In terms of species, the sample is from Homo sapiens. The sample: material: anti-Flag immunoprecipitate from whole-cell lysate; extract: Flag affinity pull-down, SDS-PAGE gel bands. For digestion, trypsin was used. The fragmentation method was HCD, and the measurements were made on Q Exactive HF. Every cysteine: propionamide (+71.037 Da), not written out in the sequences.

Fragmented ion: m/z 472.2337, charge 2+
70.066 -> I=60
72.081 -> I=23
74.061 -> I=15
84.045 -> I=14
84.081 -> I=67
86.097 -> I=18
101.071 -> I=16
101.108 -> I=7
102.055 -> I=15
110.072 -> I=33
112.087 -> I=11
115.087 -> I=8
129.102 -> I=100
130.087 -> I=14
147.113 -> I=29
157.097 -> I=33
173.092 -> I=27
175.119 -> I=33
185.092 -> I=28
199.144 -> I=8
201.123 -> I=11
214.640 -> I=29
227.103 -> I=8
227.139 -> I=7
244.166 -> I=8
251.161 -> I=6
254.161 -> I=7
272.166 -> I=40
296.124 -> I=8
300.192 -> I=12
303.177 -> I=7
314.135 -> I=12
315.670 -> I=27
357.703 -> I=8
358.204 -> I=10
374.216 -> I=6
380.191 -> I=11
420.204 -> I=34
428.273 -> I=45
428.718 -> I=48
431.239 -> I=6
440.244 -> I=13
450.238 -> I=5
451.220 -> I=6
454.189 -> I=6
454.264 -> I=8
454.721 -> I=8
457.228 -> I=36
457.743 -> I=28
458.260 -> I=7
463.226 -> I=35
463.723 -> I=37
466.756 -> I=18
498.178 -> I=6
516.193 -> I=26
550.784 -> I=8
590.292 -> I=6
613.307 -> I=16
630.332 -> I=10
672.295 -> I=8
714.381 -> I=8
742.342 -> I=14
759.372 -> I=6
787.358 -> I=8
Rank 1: SPESDRPR (firm, 99%)
Modified residues: none | Elemental formula: C37H62N14O15 | Calculated mass: 942.4519 Da | Matched intensity: 44% | Cleavages seen: 6 of 7 | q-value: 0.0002 | From protein: RNA-binding protein 15 (RBM15, Q96T37) | Organism: Homo sapiens | Order not shown by the fragments: S4-D5
Ion assignments:
70.066 -> I=60 (immonium P)
72.081 -> I=23 (unassigned)
74.061 -> I=15 (unassigned)
84.045 -> I=14 (immonium E-H2O)
84.081 -> I=67 (unassigned)
86.097 -> I=18 (unassigned)
101.071 -> I=16 (unassigned)
101.108 -> I=7 (unassigned)
102.055 -> I=15 (immonium E)
110.072 -> I=33 (unassigned)
112.087 -> I=11 (immonium R-NH3)
115.087 -> I=8 (unassigned)
129.102 -> I=100 (unassigned)
130.087 -> I=14 (unassigned)
147.113 -> I=29 (unassigned)
157.097 -> I=33 (a2)
173.092 -> I=27 (unassigned)
175.119 -> I=33 (y1)
185.092 -> I=28 (b2)
199.144 -> I=8 (unassigned)
201.123 -> I=11 (unassigned)
214.640 -> I=29 (unassigned)
227.103 -> I=8 (internal PE)
227.139 -> I=7 (unassigned)
244.166 -> I=8 (unassigned)
251.161 -> I=6 (unassigned)
254.161 -> I=7 (y2-H2O)
272.166 -> I=40 (unassigned)
296.124 -> I=8 (b3-H2O)
300.192 -> I=12 (unassigned)
303.177 -> I=7 (unassigned)
314.135 -> I=12 (b3)
315.670 -> I=27 (y5 2+)
357.703 -> I=8 (unassigned)
358.204 -> I=10 (unassigned)
374.216 -> I=6 (unassigned)
380.191 -> I=11 (y6 2+)
420.204 -> I=34 (y7-NH3 2+)
428.273 -> I=45 (y3)
428.718 -> I=48 (y7 2+)
431.239 -> I=6 (unassigned)
440.244 -> I=13 (unassigned)
450.238 -> I=5 (unassigned)
451.220 -> I=6 (unassigned)
454.189 -> I=6 (unassigned)
454.264 -> I=8 (unassigned)
454.721 -> I=8 (unassigned)
457.228 -> I=36 (unassigned)
457.743 -> I=28 (unassigned)
458.260 -> I=7 (unassigned)
463.226 -> I=35 (precursor-H2O 2+)
463.723 -> I=37 (precursor-NH3 2+)
466.756 -> I=18 (unassigned)
498.178 -> I=6 (unassigned)
516.193 -> I=26 (b5)
550.784 -> I=8 (unassigned)
590.292 -> I=6 (unassigned)
613.307 -> I=16 (y5-NH3)
630.332 -> I=10 (y5)
672.295 -> I=8 (b6)
714.381 -> I=8 (unassigned)
742.342 -> I=14 (y6-NH3)
759.372 -> I=6 (y6)
787.358 -> I=8 (unassigned)